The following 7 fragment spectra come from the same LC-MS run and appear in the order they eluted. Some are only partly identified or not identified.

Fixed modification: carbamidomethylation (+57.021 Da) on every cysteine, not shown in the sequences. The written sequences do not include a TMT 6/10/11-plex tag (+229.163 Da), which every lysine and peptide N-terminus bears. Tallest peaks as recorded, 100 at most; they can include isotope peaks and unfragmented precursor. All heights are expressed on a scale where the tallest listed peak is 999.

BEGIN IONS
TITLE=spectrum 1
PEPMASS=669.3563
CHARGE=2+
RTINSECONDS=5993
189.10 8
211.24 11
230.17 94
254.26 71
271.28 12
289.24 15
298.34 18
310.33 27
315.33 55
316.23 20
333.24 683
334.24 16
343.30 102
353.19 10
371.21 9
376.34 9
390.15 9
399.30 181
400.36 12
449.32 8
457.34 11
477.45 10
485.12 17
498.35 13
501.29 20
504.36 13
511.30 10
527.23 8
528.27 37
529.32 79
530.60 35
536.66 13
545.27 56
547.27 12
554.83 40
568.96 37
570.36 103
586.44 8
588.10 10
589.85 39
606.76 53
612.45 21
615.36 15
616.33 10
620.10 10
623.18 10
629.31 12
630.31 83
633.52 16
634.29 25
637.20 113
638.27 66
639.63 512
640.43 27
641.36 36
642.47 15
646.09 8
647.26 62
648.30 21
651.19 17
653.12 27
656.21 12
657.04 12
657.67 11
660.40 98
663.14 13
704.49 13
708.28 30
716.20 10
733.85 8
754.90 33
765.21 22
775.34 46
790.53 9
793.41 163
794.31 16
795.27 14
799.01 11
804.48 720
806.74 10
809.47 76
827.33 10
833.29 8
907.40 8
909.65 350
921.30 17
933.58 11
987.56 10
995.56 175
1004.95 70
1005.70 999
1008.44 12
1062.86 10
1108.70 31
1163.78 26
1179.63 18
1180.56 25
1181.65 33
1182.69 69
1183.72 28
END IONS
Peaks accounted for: 333.24 (y3); 343.30 (b1); 528.27 (y5-NH3); 529.32 (b2); 545.27 (y5); 612.45 (b3-H2O); 630.31 (b3); 660.40 (precursor-H2O++); 708.28 (y6); 775.34 (b4-H2O); 793.41 (b4); 794.31 (b4 isotope); 809.47 (y7); 995.56 (y8); 1005.70 (b6); 1163.78 (b8)
Peptide call: LWTYPN[Deamidated]GTR (99%)
Modified residues: deamidation on N6 | Molecular formula: C59[13C]4H93N14[15N]O17 | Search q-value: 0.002 | Order not fixed by the main ion series: P5-N6, G7-T8

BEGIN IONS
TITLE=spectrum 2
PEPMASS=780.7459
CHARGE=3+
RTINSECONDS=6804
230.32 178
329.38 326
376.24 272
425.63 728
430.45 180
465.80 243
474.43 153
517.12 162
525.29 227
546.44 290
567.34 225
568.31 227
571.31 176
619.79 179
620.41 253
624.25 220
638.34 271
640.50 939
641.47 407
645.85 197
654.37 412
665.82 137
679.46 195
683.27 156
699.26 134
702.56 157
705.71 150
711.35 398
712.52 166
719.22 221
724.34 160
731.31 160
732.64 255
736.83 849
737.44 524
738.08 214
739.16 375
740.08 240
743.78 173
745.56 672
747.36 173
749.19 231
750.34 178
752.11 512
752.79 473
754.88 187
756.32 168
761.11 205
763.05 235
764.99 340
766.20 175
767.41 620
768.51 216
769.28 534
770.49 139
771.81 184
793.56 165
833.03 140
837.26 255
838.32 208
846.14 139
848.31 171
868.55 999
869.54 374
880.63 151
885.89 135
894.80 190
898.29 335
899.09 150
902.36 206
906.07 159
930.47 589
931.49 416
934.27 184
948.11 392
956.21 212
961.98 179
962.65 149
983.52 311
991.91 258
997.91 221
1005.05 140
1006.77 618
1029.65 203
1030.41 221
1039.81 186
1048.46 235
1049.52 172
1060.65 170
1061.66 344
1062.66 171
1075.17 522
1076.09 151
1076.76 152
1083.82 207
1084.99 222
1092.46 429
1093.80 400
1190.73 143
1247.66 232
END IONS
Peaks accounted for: none
Peptide call: none found

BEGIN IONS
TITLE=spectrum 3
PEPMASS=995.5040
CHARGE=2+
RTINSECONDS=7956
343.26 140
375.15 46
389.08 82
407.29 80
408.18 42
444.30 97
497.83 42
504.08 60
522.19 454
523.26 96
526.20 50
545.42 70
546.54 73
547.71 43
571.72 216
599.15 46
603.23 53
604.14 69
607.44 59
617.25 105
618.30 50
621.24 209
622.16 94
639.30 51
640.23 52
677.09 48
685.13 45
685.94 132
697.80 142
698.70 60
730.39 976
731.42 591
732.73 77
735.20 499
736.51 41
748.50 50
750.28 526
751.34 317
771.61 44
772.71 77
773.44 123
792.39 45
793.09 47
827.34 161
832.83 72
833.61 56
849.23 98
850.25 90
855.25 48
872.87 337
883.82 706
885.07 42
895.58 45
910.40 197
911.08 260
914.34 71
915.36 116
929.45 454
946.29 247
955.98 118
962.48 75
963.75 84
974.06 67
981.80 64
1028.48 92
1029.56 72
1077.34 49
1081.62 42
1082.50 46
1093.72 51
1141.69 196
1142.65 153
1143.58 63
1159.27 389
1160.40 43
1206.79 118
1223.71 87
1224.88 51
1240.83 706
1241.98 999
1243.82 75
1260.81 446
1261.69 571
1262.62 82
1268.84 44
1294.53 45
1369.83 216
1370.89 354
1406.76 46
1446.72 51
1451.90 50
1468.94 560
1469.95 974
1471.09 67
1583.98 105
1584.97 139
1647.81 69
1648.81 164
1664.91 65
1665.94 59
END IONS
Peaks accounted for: 343.26 (b1); 389.08 (y3-H2O); 407.29 (y3); 444.30 (b2); 522.19 (y4); 523.26 (y4 isotope); 545.42 (b3); 603.23 (y5-H2O); 621.24 (y5); 622.16 (y5 isotope); 730.39 (b5); 731.42 (b5 isotope); 750.28 (y6); 751.34 (y6 isotope); 827.34 (b6); 849.23 (y7); 962.48 (y8); 1028.48 (b8); 1029.56 (b8 isotope); 1141.69 (b9); 1142.65 (b9 isotope); 1223.71 (b10-NH3); 1224.88 (b10-NH3 isotope); 1240.83 (b10); 1260.81 (y11); 1369.83 (b11); 1451.90 (b12-NH3); 1468.94 (b12); 1583.98 (b13); 1647.81 (y15)
Peptide call: ITTGQPSNLVEVDCLD (99%)
Modified residues: only the fixed ones | Molecular formula: C81[13C]4H141N20[15N]O31S | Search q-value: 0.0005 | Specificity: one end was not made by the enzyme | Order not fixed by the main ion series: G4-Q5, S7-N8, C14-D16

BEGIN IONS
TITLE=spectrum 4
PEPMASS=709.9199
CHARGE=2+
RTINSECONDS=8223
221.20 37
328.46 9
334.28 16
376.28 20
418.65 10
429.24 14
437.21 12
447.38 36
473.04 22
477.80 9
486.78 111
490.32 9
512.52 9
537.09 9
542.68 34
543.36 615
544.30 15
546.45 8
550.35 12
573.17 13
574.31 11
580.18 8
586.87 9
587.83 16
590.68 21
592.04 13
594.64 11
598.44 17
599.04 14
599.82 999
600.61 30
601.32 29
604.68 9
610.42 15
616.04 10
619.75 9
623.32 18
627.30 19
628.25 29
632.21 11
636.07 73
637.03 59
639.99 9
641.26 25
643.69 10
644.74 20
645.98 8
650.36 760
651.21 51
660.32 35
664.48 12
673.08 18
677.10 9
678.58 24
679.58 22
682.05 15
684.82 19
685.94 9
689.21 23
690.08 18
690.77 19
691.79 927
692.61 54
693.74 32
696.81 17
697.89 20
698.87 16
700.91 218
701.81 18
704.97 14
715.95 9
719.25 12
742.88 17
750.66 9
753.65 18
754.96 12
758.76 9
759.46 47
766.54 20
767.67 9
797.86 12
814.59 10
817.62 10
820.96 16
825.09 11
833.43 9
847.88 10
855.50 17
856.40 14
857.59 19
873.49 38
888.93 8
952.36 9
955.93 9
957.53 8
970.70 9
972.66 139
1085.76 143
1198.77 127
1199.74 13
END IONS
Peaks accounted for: 221.20 (y2); 447.38 (y4); 700.91 (precursor-H2O++); 873.49 (b6); 972.66 (b7); 1085.76 (b8); 1198.77 (b9); 1199.74 (b9 isotope)
Peptide call: TIESVNVLITT (90%)
Modified residues: only the fixed ones | Molecular formula: C60[13C]4H112N13[15N]O21 | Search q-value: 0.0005 | Specificity: one end was not made by the enzyme | Order not fixed by the main ion series: T1-N6

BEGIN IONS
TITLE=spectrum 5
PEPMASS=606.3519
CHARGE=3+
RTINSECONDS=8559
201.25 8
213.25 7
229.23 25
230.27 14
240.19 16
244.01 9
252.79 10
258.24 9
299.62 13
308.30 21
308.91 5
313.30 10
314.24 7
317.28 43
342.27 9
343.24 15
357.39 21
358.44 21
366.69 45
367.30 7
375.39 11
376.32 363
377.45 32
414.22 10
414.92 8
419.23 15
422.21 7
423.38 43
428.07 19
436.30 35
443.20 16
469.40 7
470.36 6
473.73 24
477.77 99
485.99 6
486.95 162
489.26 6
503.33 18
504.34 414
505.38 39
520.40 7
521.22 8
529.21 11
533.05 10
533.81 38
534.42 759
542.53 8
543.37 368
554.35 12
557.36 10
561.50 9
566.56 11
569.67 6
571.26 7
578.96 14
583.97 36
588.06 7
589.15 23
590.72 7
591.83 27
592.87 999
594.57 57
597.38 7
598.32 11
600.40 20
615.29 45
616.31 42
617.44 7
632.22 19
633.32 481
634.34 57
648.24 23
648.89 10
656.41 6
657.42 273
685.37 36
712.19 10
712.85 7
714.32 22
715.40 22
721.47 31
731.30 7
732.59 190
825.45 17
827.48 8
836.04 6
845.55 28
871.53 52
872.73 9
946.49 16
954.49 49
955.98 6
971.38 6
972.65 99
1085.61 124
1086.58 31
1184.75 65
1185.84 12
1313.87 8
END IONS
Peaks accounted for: 317.28 (y3++); 366.69 (y4++); 376.32 (y1); 377.45 (y1 isotope); 423.38 (y5++); 436.30 (b5++); 473.73 (y6++); 477.77 (b6-H2O++); 486.95 (b6++); 504.34 (y2); 505.38 (y2 isotope); 534.42 (b7-H2O++); 543.37 (b7++); 583.97 (b8-H2O++); 592.87 (b8++); 633.32 (y3); 634.34 (y3 isotope); 657.42 (b9++ or a4); 685.37 (b4); 715.40 (y4-NH3); 721.47 (b10++); 732.59 (y4); 845.55 (y5); 871.53 (b5); 872.73 (b5 isotope); 954.49 (b6-H2O); 972.65 (b6); 1085.61 (b7); 1086.58 (b7 isotope); 1184.75 (b8); 1185.84 (b8 isotope)
Peptide call: LPNMWTLVEQK (99%)
Modified residues: only the fixed ones | Molecular formula: C78[13C]8H139N17[15N]2O21S | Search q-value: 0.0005 | Specificity: one end was not made by the enzyme | Order not fixed by the main ion series: L1-M4

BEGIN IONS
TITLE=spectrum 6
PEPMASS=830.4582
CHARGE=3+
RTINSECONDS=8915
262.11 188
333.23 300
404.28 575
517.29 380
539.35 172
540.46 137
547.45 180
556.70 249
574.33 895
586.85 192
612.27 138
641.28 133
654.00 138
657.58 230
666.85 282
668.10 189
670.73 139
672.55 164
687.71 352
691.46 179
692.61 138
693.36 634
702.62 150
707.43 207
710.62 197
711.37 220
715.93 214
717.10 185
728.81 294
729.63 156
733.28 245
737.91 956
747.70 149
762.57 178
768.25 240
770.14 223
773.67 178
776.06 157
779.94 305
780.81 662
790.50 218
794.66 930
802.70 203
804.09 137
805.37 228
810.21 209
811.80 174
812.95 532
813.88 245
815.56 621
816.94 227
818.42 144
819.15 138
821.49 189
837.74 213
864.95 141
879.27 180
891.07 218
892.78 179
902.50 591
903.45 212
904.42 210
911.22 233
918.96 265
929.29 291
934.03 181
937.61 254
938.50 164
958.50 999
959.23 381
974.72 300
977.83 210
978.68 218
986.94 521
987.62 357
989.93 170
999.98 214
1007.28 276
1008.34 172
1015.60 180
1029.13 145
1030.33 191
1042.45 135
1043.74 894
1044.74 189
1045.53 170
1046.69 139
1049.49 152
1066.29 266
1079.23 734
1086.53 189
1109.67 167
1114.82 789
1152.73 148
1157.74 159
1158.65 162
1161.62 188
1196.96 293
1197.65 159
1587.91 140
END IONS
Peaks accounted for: 262.11 (y2); 333.23 (y3); 404.28 (y4); 517.29 (y5); 574.33 (y6); 666.85 (b12++); 693.36 (b13-H2O++); 702.62 (b13++); 737.91 (b14++); 790.50 (b6); 794.66 (b15++); 815.56 (y8); 902.50 (y9); 903.45 (y9 isotope); 958.50 (b18++); 974.72 (b8); 986.94 (b19++); 1015.60 (y10); 1043.74 (b20++); 1079.23 (b21++); 1114.82 (b22++); 1157.74 (y12); 1587.91 (b15)
Peptide call: APSAAYLAAGQ[Deamidated]TAALSQLGLAASR (90%)
Modified residues: deamidation on Q11 | Molecular formula: C106[13C]4H182N29[15N]O35 | Order not fixed by the main ion series: A1-Y6, L7-A8, A9-T12, Q17-L18, S23-R24

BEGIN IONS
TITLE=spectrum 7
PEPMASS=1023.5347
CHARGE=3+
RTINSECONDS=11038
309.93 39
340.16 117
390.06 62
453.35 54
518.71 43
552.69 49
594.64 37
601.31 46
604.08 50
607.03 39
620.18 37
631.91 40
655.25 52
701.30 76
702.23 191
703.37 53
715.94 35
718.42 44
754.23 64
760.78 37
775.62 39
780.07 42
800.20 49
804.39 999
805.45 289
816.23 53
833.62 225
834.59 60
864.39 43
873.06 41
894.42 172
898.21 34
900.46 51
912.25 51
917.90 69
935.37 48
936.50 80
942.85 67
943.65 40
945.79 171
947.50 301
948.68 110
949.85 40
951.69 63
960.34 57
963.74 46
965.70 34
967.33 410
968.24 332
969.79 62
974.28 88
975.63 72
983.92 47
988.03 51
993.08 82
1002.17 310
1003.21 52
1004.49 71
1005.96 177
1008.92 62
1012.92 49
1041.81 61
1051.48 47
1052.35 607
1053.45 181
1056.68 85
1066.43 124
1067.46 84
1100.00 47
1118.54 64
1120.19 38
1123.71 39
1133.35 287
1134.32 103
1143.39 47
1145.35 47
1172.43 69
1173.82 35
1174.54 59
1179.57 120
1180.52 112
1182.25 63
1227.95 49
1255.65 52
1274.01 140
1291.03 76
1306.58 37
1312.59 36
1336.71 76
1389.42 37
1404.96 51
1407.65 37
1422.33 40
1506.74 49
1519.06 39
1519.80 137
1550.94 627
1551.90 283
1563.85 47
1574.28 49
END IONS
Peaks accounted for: 390.06 (y3); 620.18 (y5); 804.39 (y7); 805.45 (y7 isotope); 833.62 (b5); 834.59 (b5 isotope); 936.50 (b14-H2O++); 945.79 (b14++); 947.50 (b6); 967.33 (y8); 993.08 (b15-H2O++); 1002.17 (b15++); 1066.43 (y9); 1067.46 (y9 isotope); 1118.54 (y19++); 1133.35 (b17++); 1179.57 (y10); 1180.52 (y10 isotope); 1550.94 (b11); 1551.90 (b11 isotope)
Peptide call: MFLVLNPETFEPLEIVYPSTESQR (99%)
Modified residues: only the fixed ones | Molecular formula: C138[13C]4H219N30[15N]O42S | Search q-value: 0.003 | Specificity: one end was not made by the enzyme | Order not fixed by the main ion series: M1-L5, P7-E11, P12-E14, P18-S19, T20-E21, S22-R24

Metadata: The sample was obtained from Paratrimastix pyriformis. Conditions of this sample: material: cells; tmt channels: differential centrifugation subcellular fractions (LOPIT). Cleaved with trypsin. Which instrument and fragmentation? Orbitrap Fusion and CID. Fragment masses are of low resolution, good to about 0.5 m/z.